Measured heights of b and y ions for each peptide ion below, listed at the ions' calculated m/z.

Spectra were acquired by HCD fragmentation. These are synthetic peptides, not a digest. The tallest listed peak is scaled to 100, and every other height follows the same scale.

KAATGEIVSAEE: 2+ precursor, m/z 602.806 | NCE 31
148.060 | 100 y1;
200.139 | 1 b2;
271.176 | 7 b3;
277.103 | 44 y2;
336.190 | 6 b7^2;
348.140 | 15 y3;
372.224 | 6 b4;
385.724 | 10 b8^2;
429.246 | 19 b5;
435.172 | 19 y4;
464.759 | 3 b10^2;
529.280 | 3 b11^2;
534.241 | 7 y5;
558.288 | 32 b6;
647.325 | 1 y6;
671.372 | 68 b7;
770.441 | 88 b8;
857.473 | 41 b9;
928.510 | 66 b10;
1057.552 | 38 b11

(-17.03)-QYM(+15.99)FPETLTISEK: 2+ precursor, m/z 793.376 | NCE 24
147.113 | 3 y1;
276.155 | 1 y2;
363.187 | 11 y3;
422.138 | 100 b3;
476.271 | 3 y4;
509.277 | 10 y9^2;
569.206 | 9 b4;
577.319 | 8 y5;
582.811 | 7 y10^2;
656.329 | 3 y11^2;
690.403 | 3 y6;
791.451 | 6 y7;
795.302 | 1 b6;
896.349 | 1 b7;
920.494 | 4 y8;
1017.546 | 82 y9;
1164.615 | 12 y10

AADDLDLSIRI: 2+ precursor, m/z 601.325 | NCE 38
132.102 | 2 y1;
143.081 | 58 b2;
258.108 | 24 b3;
288.203 | 21 y2;
373.135 | 24 b4;
401.287 | 12 y3;
486.219 | 2 b5;
488.319 | 69 y4;
601.403 | 84 y5;
716.430 | 100 y6;
829.514 | 36 y7;
944.541 | 27 y8;
1059.568 | 39 y9;
1130.605 | 4 y10

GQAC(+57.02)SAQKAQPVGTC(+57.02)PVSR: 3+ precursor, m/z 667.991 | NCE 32
175.119 | 4 y1;
186.087 | 31 b2;
257.124 | 13 b3;
262.151 | 2 y2;
417.155 | 3 b4;
451.711 | 2 b9^2;
458.272 | 17 y4;
486.750 | 15 y9^2;
515.740 | 2 b10^2;
618.303 | 13 y5;
650.346 | 6 y12^2;
703.283 | 3 b7;
719.350 | 10 y6;
776.372 | 62 y7;
793.409 | 9 y15^2;
831.378 | 3 b8;
873.425 | 12 y16^2;
875.440 | 17 y8;
902.415 | 9 b9;
908.943 | 20 y17^2;
972.493 | 100 y9;
1030.474 | 12 b10;
1100.552 | 11 y10;
1171.589 | 18 y11;
1299.684 | 3 y12